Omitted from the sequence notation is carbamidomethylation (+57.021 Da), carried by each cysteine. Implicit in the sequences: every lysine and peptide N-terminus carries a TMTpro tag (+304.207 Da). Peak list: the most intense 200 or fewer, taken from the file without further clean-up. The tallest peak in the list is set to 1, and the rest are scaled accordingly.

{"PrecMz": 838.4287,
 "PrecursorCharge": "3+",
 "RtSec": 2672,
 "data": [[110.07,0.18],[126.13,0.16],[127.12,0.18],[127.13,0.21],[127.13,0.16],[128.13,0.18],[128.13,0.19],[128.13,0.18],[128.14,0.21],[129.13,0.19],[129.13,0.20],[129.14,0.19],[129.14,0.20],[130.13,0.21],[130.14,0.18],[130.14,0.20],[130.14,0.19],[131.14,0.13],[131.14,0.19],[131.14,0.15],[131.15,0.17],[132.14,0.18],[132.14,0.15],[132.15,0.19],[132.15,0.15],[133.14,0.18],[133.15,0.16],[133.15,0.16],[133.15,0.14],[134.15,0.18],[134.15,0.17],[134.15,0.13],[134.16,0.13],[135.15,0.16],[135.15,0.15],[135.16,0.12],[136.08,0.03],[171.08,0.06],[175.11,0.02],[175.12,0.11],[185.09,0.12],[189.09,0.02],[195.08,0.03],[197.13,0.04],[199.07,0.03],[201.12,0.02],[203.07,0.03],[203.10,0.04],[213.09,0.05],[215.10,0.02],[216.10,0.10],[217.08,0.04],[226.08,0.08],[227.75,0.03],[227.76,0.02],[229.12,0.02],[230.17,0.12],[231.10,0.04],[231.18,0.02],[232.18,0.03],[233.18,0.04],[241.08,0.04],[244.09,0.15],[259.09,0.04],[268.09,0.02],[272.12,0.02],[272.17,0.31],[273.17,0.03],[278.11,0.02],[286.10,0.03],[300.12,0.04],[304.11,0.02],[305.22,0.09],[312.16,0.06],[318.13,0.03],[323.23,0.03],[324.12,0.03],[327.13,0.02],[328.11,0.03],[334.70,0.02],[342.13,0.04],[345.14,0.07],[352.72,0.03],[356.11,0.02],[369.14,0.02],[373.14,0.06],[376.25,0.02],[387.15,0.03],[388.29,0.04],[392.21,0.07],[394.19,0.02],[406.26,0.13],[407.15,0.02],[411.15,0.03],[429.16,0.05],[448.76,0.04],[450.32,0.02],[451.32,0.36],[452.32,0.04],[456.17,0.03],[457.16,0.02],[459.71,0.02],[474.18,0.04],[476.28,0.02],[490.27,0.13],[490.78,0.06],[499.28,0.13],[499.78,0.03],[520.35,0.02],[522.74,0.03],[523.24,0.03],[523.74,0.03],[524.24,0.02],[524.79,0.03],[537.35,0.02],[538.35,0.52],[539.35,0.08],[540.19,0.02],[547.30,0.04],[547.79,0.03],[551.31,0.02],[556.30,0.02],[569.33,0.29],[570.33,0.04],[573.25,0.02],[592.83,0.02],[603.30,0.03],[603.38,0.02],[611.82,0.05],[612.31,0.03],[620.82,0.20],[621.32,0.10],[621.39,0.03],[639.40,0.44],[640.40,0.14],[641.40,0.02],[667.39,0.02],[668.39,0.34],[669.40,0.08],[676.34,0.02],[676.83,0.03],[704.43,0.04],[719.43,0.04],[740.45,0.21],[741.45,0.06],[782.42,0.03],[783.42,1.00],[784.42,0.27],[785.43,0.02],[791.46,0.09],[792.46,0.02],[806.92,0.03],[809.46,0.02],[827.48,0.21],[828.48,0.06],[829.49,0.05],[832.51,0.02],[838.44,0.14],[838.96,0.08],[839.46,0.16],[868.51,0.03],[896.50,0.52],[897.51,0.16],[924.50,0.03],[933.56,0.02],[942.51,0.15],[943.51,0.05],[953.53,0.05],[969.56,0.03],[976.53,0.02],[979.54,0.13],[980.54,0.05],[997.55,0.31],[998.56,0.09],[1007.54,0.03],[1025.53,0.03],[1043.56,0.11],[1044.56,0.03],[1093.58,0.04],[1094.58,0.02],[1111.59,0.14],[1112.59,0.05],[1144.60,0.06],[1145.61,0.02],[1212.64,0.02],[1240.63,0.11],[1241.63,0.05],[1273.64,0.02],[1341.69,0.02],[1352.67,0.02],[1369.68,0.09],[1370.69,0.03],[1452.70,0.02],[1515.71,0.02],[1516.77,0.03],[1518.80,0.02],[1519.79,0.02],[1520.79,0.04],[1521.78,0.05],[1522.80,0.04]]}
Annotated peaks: y1 at 451.32, y2 at 538.35, y3 at 639.40, y4 at 740.45, y5 at 827.48, y6 at 942.51, y7 at 1043.56, y8 at 1144.60, y9 at 1273.64, b1 at 406.26, b2 at 569.33, b3 at 668.39, b4 at 783.42, b5 at 896.50, b6 at 997.55, b7 at 1111.59, b8 at 1240.63, b9 at 1369.68, y2-H2O at 520.35, y3-H2O at 621.39, y6-H2O at 924.50, y7-H2O at 1025.53, b2-H2O at 551.31, b6-H2O at 979.54, b7-H2O at 1093.58, a5 at 868.51, a6 at 969.56, a8 at 1212.64, a9 at 1341.69, internal ST-H2O at 171.08, internal TT-CO at 175.11, internal TT-H2O at 185.09, internal ST at 189.09, internal TD-H2O at 199.07, internal DL-CO at 201.12, internal DS at 203.07, internal TT at 203.10, internal ET-H2O at 213.09, internal VD at 215.10, internal TN at 216.10, internal TD at 217.08, internal NE-H2O at 226.08, internal DL at 229.12, internal ET at 231.10, internal EE-H2O at 241.08, internal NE at 244.09, internal EE at 259.09, internal TDS-H2O at 286.10, internal TTD-H2O at 300.12, internal TDS at 304.11, internal TTD at 318.13, internal TNE-H2O at 327.13, internal TNE at 345.14, internal NEE at 373.14, internal TNEE at 474.18, imm Y at 136.08, whole tag at 305.22, tag reporter at 126.13, tag reporter at 127.12, tag reporter at 127.13, tag reporter at 127.13, tag reporter at 128.13, tag reporter at 128.13, tag reporter at 128.13, tag reporter at 128.14, tag reporter at 129.13, tag reporter at 129.13, tag reporter at 129.14, tag reporter at 129.14, tag reporter at 130.13, tag reporter at 130.14, tag reporter at 130.14, tag reporter at 130.14, tag reporter at 131.14, tag reporter at 131.14, tag reporter at 131.14, tag reporter at 131.15, tag reporter at 132.14, tag reporter at 132.14, tag reporter at 132.15, tag reporter at 132.15, tag reporter at 133.14, tag reporter at 133.15, tag reporter at 133.15, tag reporter at 133.15, tag reporter at 134.15, tag reporter at 134.15, tag reporter at 134.15, tag reporter at 134.16, tag reporter at 135.15, tag reporter at 135.15, tag reporter at 135.16, y1+i at 452.32, y2+i at 539.35, b2+i at 570.33, y3+i at 640.40, y3+2i at 641.40, b3+i at 669.40, y4+i at 741.45, b4+i at 784.42, b4+2i at 785.43, y5+i at 828.48, y5+2i at 829.49, b5+i at 897.51, y6+i at 943.51, b6-H2O+i at 980.54, b6+i at 998.56, y7+i at 1044.56, b7+i at 1112.59, y8+i at 1145.61, b8+i at 1241.63, b9+i at 1370.69
Top candidate: TYVDLTNEETTDSTTSK (99%)
PTMs: only the fixed ones
Formula: C94[13C]14H175N21[15N]4O42
Mass error: -1.4 ppm
Explained intensity: 78%
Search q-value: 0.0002
Measured neutral mass: 2512.264 Da
Stretches of unproven order: none

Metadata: The sample comes from Homo sapiens. Experimental condition: material: cells. enzyme=trypsin. Fragmentation was done with HCD.